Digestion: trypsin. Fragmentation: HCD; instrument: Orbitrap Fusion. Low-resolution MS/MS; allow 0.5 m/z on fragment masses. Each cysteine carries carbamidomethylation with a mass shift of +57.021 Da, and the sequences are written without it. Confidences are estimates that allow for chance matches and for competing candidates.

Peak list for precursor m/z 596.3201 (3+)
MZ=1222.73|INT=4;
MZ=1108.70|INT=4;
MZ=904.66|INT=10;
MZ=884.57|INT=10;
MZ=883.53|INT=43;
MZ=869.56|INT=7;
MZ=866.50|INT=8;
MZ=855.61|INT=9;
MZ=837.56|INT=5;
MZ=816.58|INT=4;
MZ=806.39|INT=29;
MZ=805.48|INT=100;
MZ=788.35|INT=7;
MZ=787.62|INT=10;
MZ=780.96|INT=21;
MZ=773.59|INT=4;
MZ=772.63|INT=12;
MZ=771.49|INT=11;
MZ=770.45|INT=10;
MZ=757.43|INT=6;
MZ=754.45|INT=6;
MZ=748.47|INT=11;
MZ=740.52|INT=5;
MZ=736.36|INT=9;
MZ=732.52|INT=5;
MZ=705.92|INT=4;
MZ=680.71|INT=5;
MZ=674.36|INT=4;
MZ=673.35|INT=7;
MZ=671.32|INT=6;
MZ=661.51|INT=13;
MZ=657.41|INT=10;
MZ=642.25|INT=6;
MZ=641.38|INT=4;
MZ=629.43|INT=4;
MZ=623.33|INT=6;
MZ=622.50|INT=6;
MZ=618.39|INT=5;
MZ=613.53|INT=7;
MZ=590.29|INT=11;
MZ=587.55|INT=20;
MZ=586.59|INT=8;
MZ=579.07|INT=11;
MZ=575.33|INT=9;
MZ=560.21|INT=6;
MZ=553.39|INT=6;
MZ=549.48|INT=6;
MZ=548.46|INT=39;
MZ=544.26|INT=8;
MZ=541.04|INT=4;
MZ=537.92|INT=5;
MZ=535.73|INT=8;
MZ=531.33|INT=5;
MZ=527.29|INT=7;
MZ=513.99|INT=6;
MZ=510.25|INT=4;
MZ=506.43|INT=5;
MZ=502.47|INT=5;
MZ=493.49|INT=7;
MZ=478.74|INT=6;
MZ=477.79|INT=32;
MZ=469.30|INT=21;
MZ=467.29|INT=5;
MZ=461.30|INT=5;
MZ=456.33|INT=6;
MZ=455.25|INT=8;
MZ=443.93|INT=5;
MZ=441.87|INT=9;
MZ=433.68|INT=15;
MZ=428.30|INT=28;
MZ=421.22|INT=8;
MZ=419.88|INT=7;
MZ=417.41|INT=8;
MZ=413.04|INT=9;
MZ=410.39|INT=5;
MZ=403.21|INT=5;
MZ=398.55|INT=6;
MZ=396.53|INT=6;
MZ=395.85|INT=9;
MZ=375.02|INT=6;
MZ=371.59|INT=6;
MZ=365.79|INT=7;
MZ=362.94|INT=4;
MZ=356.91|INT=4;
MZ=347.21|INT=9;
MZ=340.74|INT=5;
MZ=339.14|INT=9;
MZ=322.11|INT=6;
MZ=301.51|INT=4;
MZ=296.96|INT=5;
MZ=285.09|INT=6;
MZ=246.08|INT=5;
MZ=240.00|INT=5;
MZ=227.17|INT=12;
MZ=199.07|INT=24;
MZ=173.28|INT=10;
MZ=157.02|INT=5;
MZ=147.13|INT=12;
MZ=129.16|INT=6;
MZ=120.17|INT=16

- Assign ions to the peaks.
  805.48 (y8) | 883.53 (b8) | 548.46 (y5) | 806.39 (y8 M+1) | 428.30 (b4) | 780.96 (y15(2+)) | 120.17 (imm(F)) | 661.51 (y6) | 227.17 (b2) | 147.13 (y1) | 748.47 (y7) | 771.49 (b15(2+)) | 904.66 (y9) | 884.57 (b8 M+1) | 736.36 (b7) | 347.21 (y3) | 866.50 (b8-NH3) | 622.50 (b6) | 129.16 (y1-H2O) | 549.48 (y5 M+1) | 837.56 (y16(2+)) | 461.30 (y4) | 531.33 (y5-NH3) | 1222.73 (y12)

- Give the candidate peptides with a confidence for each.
  LLSNHGNFVGSLSNTVK
Confidence in the match: 0.99
Lower-ranked matches: none found

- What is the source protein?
  Electron transfer flavoprotein-ubiquinone oxidoreductase (KEC54_23795, A0AAX3WCS3), residues 109 to 125; number of other genes with the same peptide: 2.

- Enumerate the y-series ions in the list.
  y1, y3, y4, y5, y6, y7, y8, y9, y12, y15 and y16.

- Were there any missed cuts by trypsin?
  Missed cleavages: none.

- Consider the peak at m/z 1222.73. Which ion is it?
  That peak, m/z 1222.73, is y12: the last 12 residues (GNFVGSLSNTVK), charge 1+.